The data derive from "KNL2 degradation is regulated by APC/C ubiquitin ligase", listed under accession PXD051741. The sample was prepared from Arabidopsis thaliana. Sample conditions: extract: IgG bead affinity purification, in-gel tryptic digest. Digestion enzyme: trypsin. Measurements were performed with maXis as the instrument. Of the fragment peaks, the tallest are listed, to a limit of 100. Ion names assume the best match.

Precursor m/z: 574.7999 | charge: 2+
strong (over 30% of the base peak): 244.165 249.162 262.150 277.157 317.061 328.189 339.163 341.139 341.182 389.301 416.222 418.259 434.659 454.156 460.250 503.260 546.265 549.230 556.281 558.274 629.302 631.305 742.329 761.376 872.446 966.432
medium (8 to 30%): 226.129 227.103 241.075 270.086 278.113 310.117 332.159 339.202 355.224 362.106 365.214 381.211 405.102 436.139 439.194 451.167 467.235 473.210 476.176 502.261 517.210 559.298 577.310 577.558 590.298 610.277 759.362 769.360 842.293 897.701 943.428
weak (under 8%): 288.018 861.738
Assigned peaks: [(244.17, "y2 +PK"), (502.26, "y5 +SGN"), (631.31, "y6 +E"), (759.36, "y7 +Q"), (872.45, "y8 +I"), (277.16, "b2 +YL"), (341.18, "y3-17"), (742.33, "y7-17"), (249.16, "a2")]
Candidates, best first:
1. YLIQESGNPK | 0.99
Modified residues: none
Mass error: -1.8 ppm
Explained intensity: 24%
Cleavages seen: 5 of 9
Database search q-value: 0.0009
Precursor neutral mass: 1147.585 Da
Stretches of unproven order: Y1-L2, S6-N8, P9-K10